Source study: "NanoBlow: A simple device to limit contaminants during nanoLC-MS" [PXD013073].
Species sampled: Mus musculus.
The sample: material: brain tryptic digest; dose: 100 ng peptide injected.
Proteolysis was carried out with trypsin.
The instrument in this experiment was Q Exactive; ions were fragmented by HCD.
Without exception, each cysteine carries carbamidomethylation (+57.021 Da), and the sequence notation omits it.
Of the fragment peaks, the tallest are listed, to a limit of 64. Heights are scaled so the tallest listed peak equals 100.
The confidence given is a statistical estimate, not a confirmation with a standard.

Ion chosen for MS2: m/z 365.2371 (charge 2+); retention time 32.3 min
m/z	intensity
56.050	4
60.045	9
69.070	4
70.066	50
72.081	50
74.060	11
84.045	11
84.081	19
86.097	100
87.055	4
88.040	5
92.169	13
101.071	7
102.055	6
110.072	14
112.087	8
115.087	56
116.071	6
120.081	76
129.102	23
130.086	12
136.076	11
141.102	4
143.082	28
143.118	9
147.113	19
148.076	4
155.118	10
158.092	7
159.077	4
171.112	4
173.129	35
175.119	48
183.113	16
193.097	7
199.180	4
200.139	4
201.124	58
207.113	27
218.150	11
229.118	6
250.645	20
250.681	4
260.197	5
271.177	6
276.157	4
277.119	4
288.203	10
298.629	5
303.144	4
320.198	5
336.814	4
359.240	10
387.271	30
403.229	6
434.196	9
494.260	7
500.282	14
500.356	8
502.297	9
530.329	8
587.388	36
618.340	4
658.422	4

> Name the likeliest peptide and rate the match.
AASIVLR
Confidence: 0.99
Not ruled out: none in contention

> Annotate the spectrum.
| m/z | ion |
|---|---|
| 175.119 | y(1) |
| 288.203 | y(2) |
| 387.271 | y(3) |
| 500.356 | y(4) |
| 250.681 | y(4)++ |
| 587.388 | y(5) |
| 658.422 | y(6) |
| 143.082 | b(2) |
| 158.092 | y(1)-NH3 |
| 271.177 | y(2)-NH3 |
| 115.087 | a(2) |
| 60.045 | imm(S) |
| 72.081 | imm(V) |
| 86.097 | imm(L/I) |
| 112.087 | imm(R-NH3) |

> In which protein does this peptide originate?
Rap guanine nucleotide exchange factor 4 (Rapgef4, Q9EQZ6), residues 433 to 439.

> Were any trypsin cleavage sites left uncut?
No missed sites.